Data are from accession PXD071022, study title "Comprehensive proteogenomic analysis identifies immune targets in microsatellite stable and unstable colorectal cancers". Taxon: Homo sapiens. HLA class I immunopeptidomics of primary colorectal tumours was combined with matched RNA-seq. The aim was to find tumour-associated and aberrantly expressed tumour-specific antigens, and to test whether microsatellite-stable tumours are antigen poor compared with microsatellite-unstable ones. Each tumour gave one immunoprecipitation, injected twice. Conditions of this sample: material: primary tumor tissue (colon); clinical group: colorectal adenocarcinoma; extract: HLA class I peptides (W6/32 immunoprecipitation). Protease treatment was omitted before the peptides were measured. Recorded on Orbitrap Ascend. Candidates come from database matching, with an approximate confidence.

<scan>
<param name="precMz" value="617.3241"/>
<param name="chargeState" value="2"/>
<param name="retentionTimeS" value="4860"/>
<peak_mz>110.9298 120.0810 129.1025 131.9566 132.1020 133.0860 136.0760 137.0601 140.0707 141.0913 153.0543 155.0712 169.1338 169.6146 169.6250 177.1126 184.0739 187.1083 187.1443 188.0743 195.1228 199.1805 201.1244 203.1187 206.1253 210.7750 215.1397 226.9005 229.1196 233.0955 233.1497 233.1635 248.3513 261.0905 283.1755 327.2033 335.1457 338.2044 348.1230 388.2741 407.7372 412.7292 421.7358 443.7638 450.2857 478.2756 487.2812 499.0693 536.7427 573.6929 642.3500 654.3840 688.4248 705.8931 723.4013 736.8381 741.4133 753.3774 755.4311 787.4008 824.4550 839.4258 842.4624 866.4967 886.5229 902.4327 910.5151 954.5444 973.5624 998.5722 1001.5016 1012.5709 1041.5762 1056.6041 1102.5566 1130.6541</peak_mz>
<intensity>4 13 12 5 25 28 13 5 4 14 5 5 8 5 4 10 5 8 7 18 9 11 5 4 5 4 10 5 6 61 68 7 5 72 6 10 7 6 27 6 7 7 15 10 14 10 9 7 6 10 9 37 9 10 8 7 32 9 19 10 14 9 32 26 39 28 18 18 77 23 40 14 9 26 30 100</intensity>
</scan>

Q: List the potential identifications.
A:
  MESPTKLDVTL 99%

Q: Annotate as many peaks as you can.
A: 973.5624 is y9+; 261.0905 is b2+; 233.1497 is y2+; 233.0955 is a2+; 1001.5016 is b9+; 886.5229 is y8+; 654.3840 is int PTKLDV; 1102.5566 is b10+; 902.4327 is b8+; 348.1230 is b3+; 132.1020 is y1+; 787.4008 is b7+; 327.2033 is int PTK; 215.1397 is y2-H2O+; 478.2756 is y9-H2O++; 443.7638 is y8++; 487.2812 is y9++; 688.4248 is y6+; 229.1196 is int LD; 201.1244 is int VT

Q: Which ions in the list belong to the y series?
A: y1, y2, y6, y8 and y9.

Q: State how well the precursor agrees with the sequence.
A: Taking 617.3234 as the calculated m/z, the error equals +1.1 ppm.

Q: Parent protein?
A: Microtubule-associated protein 4 (MAP4, P27816), residues 278 to 288.